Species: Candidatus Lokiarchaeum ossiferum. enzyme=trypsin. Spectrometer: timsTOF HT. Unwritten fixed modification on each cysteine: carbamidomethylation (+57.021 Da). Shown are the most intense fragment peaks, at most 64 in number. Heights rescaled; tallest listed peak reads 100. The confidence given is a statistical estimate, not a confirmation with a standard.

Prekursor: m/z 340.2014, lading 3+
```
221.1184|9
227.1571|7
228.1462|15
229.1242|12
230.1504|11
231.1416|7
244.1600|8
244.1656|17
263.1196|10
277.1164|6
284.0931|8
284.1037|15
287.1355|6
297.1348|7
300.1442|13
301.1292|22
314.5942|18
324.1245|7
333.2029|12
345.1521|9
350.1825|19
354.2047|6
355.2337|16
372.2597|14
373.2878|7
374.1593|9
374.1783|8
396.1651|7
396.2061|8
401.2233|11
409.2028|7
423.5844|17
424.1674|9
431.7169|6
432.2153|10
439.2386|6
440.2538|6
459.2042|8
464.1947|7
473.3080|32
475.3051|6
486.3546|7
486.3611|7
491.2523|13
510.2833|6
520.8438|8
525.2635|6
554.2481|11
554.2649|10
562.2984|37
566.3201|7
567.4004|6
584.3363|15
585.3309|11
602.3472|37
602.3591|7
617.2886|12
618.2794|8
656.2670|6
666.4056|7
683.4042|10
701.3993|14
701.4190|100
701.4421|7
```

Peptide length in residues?
Its length is 9 residues.

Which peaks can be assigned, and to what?
ion	m/z
y2 +PK	244.1656
y3 +K	372.2597
y4 +T	473.3080
y5 +E	602.3472
y6 +V	701.4190
y3-NH3	355.2337
y5-H2O	584.3363
y6-H2O	683.4042

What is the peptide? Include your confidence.
FAVVETKPK
Estimated confidence: 99%

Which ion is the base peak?
Ion y6 is the peak at m/z 701.4190: the last 6 residues (VETKPK), charge 1+.

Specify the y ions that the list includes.
y2, y3, y4, y5 and y6.